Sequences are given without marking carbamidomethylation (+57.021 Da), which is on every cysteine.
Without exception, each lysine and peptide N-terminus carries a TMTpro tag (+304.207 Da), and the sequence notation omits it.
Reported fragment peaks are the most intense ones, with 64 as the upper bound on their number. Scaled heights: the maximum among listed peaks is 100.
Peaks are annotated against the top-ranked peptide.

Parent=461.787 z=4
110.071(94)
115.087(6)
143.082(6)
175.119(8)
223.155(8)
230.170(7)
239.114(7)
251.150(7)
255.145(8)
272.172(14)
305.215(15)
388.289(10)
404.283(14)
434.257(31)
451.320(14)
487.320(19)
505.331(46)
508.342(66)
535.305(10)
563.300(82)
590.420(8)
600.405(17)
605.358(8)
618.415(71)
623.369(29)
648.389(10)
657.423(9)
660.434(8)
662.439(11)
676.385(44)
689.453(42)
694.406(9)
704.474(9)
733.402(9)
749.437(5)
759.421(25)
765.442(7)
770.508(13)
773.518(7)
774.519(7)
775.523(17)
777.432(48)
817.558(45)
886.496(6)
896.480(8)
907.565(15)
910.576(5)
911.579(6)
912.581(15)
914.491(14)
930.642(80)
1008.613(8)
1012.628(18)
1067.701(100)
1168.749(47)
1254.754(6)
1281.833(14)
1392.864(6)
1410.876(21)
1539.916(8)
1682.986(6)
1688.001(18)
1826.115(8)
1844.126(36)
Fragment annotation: 110.07 -> imm. H, 175.12 -> y1, 223.16 -> int. HL-CO, 239.11 -> int. TH, 251.15 -> int. HL, 255.15 -> y2-NH3, 272.17 -> y2, 305.22 -> intact tag, 434.26 -> b1, 535.31 -> a2, 563.30 -> b2, 648.39 -> a3, 676.39 -> b3, 704.47 -> y3, 749.44 -> a4, 759.42 -> b4-H2O, 777.43 -> b4, 817.56 -> y4, 886.50 -> a5, 896.48 -> b5-H2O, 914.49 -> b5, 930.64 -> y5, 1067.70 -> y6, 1168.75 -> y7, 1281.83 -> y8, 1392.86 -> y9-H2O, 1410.88 -> y9, 1844.13 -> parent
Proposed sequence: EELTHLIKPR
Probability: 0.99
Modifications: only the fixed ones; Formula: C71[13C]14H144N18[15N]4O22; Theoretical neutral mass: 1843.1177 Da; Explained intensity: 58%; Bonds covered: 9 of 9; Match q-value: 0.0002; Observed mass: 1843.119 Da

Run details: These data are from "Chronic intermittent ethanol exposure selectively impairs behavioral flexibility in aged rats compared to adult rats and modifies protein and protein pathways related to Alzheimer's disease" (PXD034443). The sample originates from Rattus norvegicus. Digestion was done with trypsin. Spectrometer: Q Exactive HF.